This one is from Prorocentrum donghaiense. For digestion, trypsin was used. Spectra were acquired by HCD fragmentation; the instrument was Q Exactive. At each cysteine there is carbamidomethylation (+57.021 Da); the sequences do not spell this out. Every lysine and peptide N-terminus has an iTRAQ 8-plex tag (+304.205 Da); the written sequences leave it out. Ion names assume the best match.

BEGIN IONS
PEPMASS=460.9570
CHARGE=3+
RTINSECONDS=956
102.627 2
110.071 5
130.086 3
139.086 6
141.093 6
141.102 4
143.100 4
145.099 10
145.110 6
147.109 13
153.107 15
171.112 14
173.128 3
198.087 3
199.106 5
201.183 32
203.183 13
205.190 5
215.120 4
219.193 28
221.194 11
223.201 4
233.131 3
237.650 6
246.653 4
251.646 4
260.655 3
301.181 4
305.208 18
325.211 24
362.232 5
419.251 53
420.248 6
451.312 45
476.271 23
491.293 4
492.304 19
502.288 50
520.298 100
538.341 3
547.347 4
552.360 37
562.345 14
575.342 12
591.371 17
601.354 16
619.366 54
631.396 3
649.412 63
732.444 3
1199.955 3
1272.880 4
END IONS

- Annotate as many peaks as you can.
  451.31: y1 +K | 552.36: y2 +T | 649.41: y3 +P | 325.21: y3++ | 419.25: b1 +N | 520.30: b2 +T | 619.37: b3 +V | 732.44: b4 +I | 631.40: y3-H2O | 502.29: b2-H2O | 601.35: b3-H2O | 492.30: a2 | 591.37: a3 | 171.11: int(PT-CO) | 199.11: int(PT) | 305.21: tag ion

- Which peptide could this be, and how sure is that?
    NTVIPTK: 90%

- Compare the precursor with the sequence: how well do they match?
  Taking 460.9605 as the calculated m/z, the error equals -7.7 ppm.

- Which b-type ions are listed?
  b1, b2, b3 and b4.